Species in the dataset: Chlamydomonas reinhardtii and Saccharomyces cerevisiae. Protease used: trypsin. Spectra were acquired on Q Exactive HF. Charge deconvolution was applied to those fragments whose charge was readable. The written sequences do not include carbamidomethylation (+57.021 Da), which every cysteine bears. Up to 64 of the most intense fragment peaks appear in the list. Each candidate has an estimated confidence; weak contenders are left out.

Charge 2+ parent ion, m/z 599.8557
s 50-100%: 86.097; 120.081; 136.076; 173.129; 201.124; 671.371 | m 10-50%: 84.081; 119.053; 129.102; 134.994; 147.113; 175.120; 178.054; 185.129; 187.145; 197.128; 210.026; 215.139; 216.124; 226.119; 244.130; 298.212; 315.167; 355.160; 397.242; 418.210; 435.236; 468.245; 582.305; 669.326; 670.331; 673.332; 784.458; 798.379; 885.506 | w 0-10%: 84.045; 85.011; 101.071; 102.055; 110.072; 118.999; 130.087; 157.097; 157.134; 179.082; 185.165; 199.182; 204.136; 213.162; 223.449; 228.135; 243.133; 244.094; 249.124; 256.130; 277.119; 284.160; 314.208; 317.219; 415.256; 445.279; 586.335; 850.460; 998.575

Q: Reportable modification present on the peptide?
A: Negative.

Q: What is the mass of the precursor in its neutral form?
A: 1197.697 Da, found by subtracting 1.00728 from the m/z and multiplying the difference by 2.

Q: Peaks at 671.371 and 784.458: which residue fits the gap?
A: The gap comes to 113.087. The residue that fits is leucine or isoleucine (L/I), residue mass 113.084.

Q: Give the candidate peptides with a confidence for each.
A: SLITLPEQLGK
Estimated probability: 99%

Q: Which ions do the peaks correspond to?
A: y1 147.113 | y2 204.136 | y3 317.219 | y4 445.279 | y6 671.371 | y7 784.458 | y8 885.506 | b2 201.124 | b3 314.208 | b4 415.256 | y1-H2O 129.102 | y1-NH3 130.087 | b4-H2O 397.242 | a2 173.129 | internal PEQ 355.160 | internal LPEQ 468.245 | imm. E-H2O 84.045 | imm. K-NH3 84.081 | imm. L/I 86.097 | imm. Q 101.071 | imm. E 102.055

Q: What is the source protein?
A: Nucleoporin NUP82 (NUP82, P40368, Saccharomyces cerevisiae), residues 362 to 372.

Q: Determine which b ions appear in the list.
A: b2, b3 and b4.